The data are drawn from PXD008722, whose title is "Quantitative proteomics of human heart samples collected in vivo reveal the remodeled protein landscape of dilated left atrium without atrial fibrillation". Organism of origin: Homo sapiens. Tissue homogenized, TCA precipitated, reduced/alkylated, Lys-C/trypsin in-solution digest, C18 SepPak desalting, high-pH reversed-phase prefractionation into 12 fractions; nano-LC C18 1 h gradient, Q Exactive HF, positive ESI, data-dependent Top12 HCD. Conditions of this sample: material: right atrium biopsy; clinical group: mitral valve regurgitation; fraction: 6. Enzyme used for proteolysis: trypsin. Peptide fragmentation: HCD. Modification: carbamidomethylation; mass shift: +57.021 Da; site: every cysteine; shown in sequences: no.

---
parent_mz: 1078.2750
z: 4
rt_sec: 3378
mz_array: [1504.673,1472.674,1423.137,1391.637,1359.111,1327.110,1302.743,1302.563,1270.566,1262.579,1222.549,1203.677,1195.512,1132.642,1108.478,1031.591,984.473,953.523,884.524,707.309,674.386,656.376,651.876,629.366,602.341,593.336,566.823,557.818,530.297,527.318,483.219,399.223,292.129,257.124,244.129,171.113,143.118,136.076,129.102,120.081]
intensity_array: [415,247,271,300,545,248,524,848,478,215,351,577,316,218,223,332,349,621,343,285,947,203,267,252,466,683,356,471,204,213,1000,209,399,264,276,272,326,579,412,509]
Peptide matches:
1. GLLDKFPLFTAVYQICYESRPVQEM[Oxidation]LSCLQSHPEHT 99%
Molecular formula: C192H293N49O58S3; Matched intensity: 90%; Order taken from the database: G1-L2, L3-D4, P7-L8, Y17-L26, C28-Q30, S31-H32, P33-E34, H35-T36
Ion assignments: y4 = 483.219 | b6 = 674.386 | y21^2 = 1302.563 | b11-H2O^2 = 593.336 | imm Y = 136.076 | b11 = 1203.677 | y22^2 = 1359.111 | b12 = 1302.743 | imm F = 120.081 | y21-CH4SO^2 = 1270.566 | b10-H2O^2 = 557.818 | b11^2 = 602.341 | y24^2 = 1504.673 | int YQ = 292.129 | b10^2 = 566.823 | y20^2 = 1222.549 | b8 = 884.524 | b9 = 1031.591 | a2 = 143.118 | y10 = 1195.512 | y12-CH4SO = 1391.637 | y6 = 707.309 | int DK = 244.129 | b2 = 171.113 | y23^2 = 1423.137 | b12^2 = 651.876 | y2 = 257.124 | int PLFTAV = 629.366 | y22-CH4SO^2 = 1327.110 | y24-CH4SO^2 = 1472.674 | y9 = 1108.478 | b10 = 1132.642 | b5 = 527.318 | b4 = 399.223 | int PLFTA = 530.297 | b6-H2O = 656.376